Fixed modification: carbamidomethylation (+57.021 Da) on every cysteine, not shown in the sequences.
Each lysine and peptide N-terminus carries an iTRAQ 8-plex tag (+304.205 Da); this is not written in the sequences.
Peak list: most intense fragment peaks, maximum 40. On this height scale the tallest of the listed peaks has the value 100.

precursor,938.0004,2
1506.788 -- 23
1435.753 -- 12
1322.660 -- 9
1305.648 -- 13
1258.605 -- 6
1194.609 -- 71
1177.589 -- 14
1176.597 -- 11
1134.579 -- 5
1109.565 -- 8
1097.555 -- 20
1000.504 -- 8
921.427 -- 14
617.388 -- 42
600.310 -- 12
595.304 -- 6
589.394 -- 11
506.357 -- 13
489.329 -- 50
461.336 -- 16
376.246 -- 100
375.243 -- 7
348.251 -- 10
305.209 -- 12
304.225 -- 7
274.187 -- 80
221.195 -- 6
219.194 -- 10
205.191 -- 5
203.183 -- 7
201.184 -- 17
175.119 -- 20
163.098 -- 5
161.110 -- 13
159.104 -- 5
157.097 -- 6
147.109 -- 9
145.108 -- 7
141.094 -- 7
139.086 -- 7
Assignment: ALQPPGTLEM[Oxidation]QDVR, 90%
PTMs: oxidation on M10
Formula: C73[13C]7H135N22[15N]O26S
Precursor error: -0.6 ppm
Intensity explained: 69%
Taxon: Phaeodactylum tricornutum
Neutral mass: 1873.986 Da
Order not shown by the fragments: P4-D12
Annotated peaks: 175.119 y1; 274.187 y2; 305.209 intact tag; 348.251 a1; 376.246 b1; 461.336 a2; 489.329 b2; 589.394 a3; 595.304 internal-PPGTLE; 600.310 y5-CH4SO; 617.388 b3; 1000.504 y9-CH4SO; 1097.555 y10-CH4SO; 1194.609 y11-CH4SO; 1258.605 y11; 1322.660 y12-CH4SO; 1435.753 y13-CH4SO

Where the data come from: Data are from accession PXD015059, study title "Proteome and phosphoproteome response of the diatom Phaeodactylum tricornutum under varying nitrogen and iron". Origin (species): Phaeodactylum tricornutum. The sample: material: cells. Proteins were digested with trypsin. The instrument was LTQ Orbitrap Velos.